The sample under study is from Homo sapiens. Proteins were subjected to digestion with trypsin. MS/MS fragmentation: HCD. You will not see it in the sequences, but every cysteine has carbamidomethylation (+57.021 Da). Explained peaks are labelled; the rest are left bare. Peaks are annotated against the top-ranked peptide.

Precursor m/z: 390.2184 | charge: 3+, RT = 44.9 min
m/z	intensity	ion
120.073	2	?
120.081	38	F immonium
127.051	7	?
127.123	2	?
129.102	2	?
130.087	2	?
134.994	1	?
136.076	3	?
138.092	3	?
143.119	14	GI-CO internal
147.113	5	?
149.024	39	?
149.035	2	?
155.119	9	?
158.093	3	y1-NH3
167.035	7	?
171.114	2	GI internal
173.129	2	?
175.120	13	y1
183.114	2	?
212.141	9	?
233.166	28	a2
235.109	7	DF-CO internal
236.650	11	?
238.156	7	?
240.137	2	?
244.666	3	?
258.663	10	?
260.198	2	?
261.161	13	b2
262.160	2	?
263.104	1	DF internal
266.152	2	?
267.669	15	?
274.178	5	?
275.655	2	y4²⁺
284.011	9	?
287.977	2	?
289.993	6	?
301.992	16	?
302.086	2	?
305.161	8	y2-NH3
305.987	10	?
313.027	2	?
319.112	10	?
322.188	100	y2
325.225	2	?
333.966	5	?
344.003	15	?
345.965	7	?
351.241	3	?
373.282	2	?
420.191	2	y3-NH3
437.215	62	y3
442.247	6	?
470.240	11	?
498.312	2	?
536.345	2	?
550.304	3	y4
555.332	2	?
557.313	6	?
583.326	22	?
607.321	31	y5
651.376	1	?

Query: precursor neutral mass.
1167.633 Da, i.e. (m/z − 1.00728) × 3.

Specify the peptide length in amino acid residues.
Its length is 10 residues.

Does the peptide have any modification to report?
No, none.

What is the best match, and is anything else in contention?
FITTVGIDFR 0.99

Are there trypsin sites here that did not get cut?
Missed cleavages: none.

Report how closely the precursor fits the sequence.
m/z calculated: 390.2169. Resulting error: +3.9 ppm.

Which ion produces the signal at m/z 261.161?
The peak at m/z 261.161 belongs to b2, i.e. the first 2 residues (FI), charge 1+.

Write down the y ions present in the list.
y1, y2, y3, y4 and y5.